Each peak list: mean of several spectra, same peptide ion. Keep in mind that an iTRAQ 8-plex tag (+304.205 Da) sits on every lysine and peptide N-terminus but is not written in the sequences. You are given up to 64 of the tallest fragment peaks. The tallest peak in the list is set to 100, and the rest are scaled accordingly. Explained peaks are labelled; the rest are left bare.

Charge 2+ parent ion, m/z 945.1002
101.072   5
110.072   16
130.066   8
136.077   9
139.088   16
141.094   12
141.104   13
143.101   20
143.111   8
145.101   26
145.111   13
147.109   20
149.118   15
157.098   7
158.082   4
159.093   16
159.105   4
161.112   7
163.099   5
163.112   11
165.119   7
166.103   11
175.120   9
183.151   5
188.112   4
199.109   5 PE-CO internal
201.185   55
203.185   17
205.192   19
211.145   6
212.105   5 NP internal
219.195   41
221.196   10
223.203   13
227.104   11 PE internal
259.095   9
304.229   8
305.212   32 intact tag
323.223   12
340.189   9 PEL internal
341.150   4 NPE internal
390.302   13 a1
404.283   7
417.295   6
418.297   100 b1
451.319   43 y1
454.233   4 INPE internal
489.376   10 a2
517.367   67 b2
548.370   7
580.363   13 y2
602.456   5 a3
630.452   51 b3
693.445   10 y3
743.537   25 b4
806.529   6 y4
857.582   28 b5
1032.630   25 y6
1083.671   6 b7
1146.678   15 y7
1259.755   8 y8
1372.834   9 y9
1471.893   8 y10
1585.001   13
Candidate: LVLINPELLEK
Est. probability: 0.99
PTMs: only the fixed ones
Elemental formula: C74[13C]14H153N19[15N]2O23
Calculated mass: 1888.1859 Da
Cleavages seen: 9 of 10
Protein match: Peptide deformylase (def, P0A6K3)
Position in protein: 71-81

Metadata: Taxon: Escherichia coli. Acquired with HCD fragmentation.